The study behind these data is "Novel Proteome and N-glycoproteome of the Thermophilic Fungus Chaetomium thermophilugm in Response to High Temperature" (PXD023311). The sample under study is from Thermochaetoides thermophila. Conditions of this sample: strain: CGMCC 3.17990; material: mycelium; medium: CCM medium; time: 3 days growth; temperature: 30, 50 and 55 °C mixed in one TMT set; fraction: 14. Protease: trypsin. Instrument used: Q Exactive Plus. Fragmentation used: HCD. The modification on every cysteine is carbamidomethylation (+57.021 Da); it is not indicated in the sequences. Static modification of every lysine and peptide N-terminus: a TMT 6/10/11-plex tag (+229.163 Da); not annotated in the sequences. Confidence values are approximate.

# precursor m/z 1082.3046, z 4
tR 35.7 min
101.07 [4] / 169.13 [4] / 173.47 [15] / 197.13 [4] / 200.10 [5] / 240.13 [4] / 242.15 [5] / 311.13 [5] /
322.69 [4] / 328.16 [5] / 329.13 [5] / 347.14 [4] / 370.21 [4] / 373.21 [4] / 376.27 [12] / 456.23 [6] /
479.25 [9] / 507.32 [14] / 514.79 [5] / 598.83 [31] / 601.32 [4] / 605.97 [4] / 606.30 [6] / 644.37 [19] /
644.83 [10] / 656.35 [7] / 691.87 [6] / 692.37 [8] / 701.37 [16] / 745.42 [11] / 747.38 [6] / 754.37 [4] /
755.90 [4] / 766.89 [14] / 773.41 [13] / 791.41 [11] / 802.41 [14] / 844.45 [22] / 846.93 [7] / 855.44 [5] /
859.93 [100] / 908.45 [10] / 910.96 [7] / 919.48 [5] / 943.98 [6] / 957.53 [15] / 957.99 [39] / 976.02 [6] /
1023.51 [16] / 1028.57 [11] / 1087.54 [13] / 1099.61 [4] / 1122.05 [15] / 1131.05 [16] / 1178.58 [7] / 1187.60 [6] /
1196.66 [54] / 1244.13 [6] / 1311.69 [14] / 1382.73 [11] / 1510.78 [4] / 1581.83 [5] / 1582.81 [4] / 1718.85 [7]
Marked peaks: 376.27 [y1], 507.32 [y2], 644.37 [y3], 322.69 [y3²⁺], 773.41 [y4], 844.45 [y5], 957.53 [y6], 1028.57 [y7], 514.79 [y7²⁺], 1099.61 [y8], 1196.66 [y9], 598.83 [y9²⁺], 1311.69 [y10], 656.35 [y10²⁺], 1382.73 [y11], 691.87 [y11²⁺], 1510.78 [y12], 755.90 [y12²⁺], 1581.83 [y13], 791.41 [y13²⁺], 855.44 [y14²⁺], 919.48 [y15²⁺], 976.02 [y16²⁺], 745.42 [b4], 373.21 [b4²⁺], 479.25 [b6²⁺], 601.32 [b8²⁺], 644.83 [b9²⁺], 701.37 [b10²⁺], 766.89 [b11²⁺], 802.41 [b12²⁺], 1718.85 [b13], 859.93 [b13²⁺], 908.45 [b14²⁺], 957.99 [b15²⁺], 1023.51 [b16²⁺], 1087.54 [b17²⁺], 1131.05 [b18²⁺], 1187.60 [b19²⁺], 1244.13 [b20²⁺], 747.38 [y12-NH3²⁺], 846.93 [y14-NH3²⁺], 910.96 [y15-NH3²⁺], 692.37 [b10-H2O²⁺], 1122.05 [b18-H2O²⁺], 1178.58 [b19-H2O²⁺], 169.13 [internal-PV-CO], 197.13 [internal-PV], 200.10 [internal-QA], 240.13 [internal-PAA], 242.15 [internal-LQ], 328.16 [internal-QQA], 329.13 [internal-MQS-H2O], 347.14 [internal-MQS], 370.21 [internal-LQQ], 456.23 [internal-PVMQ], 101.07 [Imm-Q]
First choice: LMRDPDIMSIMADPVMQSILQQAQADPAALAEHMK via the M+2 peak
Confidence in the match: very strong, 99%
Other possibilities: none
Modified residues: only the fixed ones
Calculated mass: 4323.1963 Da
Bonds covered: 29 of 34
Protein: Putative heat shock protein (CTHT_0055270, G0SBY8)
Location: 528-562
Observed mass: 4325.189 Da (M+2 peak)